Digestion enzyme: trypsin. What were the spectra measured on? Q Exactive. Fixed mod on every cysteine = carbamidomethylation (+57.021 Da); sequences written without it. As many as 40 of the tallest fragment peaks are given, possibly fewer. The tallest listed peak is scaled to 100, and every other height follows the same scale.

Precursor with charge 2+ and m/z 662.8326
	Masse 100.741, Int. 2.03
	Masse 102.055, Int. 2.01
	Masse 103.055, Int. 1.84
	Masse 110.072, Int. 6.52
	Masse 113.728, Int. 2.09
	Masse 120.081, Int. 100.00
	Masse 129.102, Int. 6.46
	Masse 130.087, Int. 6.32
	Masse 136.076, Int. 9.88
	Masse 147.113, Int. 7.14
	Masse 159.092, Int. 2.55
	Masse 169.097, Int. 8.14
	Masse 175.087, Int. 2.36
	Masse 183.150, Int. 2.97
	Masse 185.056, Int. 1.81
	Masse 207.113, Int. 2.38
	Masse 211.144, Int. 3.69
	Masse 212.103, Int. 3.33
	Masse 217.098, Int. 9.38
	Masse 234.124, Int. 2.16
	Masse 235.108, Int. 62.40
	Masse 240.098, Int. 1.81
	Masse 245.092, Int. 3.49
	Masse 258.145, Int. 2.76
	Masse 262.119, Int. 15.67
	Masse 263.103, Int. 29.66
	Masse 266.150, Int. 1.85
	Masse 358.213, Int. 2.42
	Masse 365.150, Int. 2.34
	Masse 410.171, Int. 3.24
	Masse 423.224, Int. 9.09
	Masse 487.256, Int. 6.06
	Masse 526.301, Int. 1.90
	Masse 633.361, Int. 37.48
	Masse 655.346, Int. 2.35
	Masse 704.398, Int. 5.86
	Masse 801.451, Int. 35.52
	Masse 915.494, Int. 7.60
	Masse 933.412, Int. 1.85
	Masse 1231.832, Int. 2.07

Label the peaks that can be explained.
147.11 is y1 | 423.22 is y3 | 633.36 is y5 | 704.40 is y6 | 801.45 is y7 | 915.49 is y8 | 263.10 is b2 | 410.17 is b3 | 129.10 is y1-H2O | 130.09 is y1-NH3 | 258.15 is y2-H2O | 245.09 is b2-H2O | 235.11 is a2 | 169.10 is int PA | 183.15 is int PL-CO | 211.14 is int PL | 212.10 is int NP | 234.12 is int FN-CO | 262.12 is int FN | 266.15 is int PAP | 358.21 is int PLF | 487.26 is int PLFE | 526.30 is int PAPLF | 655.35 is int PAPLFE | 102.06 is imm. E | 120.08 is imm. F

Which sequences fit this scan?
DFFNPAPLFEK, probability 99%

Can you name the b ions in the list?
b2 and b3.

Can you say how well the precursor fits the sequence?
Using the theoretical m/z of 662.8322, one obtains an error of +0.5 ppm.